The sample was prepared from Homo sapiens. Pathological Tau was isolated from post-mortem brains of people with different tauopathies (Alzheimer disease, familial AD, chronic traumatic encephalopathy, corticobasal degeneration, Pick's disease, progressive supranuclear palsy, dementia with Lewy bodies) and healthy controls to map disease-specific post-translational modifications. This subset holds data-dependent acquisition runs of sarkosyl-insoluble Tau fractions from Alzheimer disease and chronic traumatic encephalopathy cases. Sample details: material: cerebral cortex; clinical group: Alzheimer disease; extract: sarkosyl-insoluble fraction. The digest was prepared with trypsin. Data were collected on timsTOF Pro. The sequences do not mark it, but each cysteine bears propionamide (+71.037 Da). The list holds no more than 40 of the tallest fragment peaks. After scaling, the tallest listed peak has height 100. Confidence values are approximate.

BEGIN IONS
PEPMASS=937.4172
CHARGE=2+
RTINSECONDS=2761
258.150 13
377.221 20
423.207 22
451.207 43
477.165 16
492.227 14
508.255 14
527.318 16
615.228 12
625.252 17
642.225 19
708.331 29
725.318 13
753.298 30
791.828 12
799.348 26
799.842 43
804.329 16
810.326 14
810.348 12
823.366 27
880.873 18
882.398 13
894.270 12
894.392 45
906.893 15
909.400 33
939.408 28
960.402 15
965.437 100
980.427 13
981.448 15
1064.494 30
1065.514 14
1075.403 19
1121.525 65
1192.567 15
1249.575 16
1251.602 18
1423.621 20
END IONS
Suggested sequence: IYCCGAGVAADAEMTTR
Assignment confidence: 0.99
PTMs: only the fixed ones
Chemical formula: C76H124N22O27S3
Calculated mass: 1872.8168 Da
Matched intensity: 64%
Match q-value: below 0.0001
Source protein: Proteasome subunit beta type-10 (PSMB10, P40306)
Residues: 80-96
Species: Homo sapiens
Assignments: y9 (965.437), y11 (1121.525), y8 (894.392), b3 (451.207), b8 (909.400), y10 (1064.494), b6 (753.298), y6 (708.331), y7 (823.366), y15++ (799.348), a3 (423.207), y14 (1423.621), y3 (377.221), y16++ (880.873), b4 (625.252), y13 (1249.575), y12 (1192.567), b7 (810.326), y4 (508.255), b9 (980.427)